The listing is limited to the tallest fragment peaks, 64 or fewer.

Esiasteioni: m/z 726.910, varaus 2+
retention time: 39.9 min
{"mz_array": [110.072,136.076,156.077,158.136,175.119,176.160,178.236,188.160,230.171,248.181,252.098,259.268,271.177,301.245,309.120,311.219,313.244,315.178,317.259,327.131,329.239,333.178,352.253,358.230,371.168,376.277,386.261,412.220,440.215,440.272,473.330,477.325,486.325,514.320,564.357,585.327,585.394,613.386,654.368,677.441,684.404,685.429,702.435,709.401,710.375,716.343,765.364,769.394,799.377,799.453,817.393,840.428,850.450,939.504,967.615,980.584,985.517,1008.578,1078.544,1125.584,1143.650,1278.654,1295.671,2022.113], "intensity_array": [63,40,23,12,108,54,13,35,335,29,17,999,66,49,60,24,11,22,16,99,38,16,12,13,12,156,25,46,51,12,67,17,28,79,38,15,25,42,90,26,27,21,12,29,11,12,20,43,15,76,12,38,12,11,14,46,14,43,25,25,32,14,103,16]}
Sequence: [+229.1629]-VGQVAN[+0.9840]YDK[+229.1629] (prob. 99%)
Molecular formula: C59[13C]8H107N13[15N]2O20; Explained intensity: 30%; Cleavages seen: 7 of 8; Protein match: DNA-directed RNA polymerase subunit alpha (rpoA, P20429); Protein positions: 185-193; Protein's organism: Bacillus subtilis; Measured neutral mass: 1451.805 Da; Order not fixed by the main ion series: Y7-D8
Annotation: 136.076 Y immonium, 230.171 whole tag, 301.245 a1, 329.239 b1, 376.277 y1, 386.261 b2, 486.325 a3, 514.320 b3, 585.394 a4, 613.386 b4, 654.368 y3, 769.394 y4, 799.453 b6, 840.428 y5, 939.504 y6

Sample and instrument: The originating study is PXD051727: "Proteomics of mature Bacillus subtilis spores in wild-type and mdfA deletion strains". Sample origin: Bacillus subtilis PY79. Sample conditions: strain: PY79; material: mature spores; extract: high pH reversed-phase peptide fraction; fraction: 2. The enzyme used for digestion was trypsin. MS instrument: Orbitrap Fusion.